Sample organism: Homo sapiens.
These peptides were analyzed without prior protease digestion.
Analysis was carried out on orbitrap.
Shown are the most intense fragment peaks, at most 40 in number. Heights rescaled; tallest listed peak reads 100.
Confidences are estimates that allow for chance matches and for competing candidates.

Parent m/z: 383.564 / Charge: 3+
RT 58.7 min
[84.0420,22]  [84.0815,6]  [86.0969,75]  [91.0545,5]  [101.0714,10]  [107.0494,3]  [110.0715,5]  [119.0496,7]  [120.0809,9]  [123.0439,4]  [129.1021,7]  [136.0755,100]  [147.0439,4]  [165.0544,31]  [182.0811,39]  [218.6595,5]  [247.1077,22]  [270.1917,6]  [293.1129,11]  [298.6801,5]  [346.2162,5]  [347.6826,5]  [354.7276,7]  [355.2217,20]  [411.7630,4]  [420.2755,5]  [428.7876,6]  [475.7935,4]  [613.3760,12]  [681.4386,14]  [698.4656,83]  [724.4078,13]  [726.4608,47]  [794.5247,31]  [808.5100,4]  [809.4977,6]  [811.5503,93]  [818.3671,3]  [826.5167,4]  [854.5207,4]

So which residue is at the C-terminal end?
Y, tyrosine.

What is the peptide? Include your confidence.
RLKTNILQY
Chance of being right: 99%
Runners-up: none close

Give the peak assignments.
182.0811 (y1 +Y) | 270.1917 (b2 +RL) | 613.3760 (b5 +KTN) | 726.4608 (b6 +I) | 420.2755 (b7(2+) +L) | 293.1129 (y2-17) | 298.6801 (b5-17(2+)) | 354.7276 (b6-18(2+)) | 355.2217 (b6-17(2+)) | 411.7630 (b7-17(2+)) | 475.7935 (b8-17(2+)) | 698.4656 (a6) | 84.0815 (K-17 immonium) | 86.0969 (L/I immonium) | 101.0714 (Q immonium) | 136.0755 (Y immonium)

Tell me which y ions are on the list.
y1.

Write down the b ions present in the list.
b2, b5, b6 and b7.

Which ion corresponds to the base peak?
At m/z 136.0755: Y immonium, corresponding to the immonium ion of tyrosine.